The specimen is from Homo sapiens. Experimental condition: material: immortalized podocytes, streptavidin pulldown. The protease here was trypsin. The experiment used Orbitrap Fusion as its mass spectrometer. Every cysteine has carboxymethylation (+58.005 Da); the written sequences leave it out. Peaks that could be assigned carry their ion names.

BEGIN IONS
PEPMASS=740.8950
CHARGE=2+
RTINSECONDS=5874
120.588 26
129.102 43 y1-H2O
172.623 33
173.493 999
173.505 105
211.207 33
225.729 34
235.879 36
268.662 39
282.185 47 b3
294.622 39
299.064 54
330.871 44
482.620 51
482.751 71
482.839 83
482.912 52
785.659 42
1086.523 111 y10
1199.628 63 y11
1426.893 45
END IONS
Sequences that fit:
1. APIICVLGHVDTGK | 60%
2. something else | 40%
Precursor neutral mass: 1479.775 Da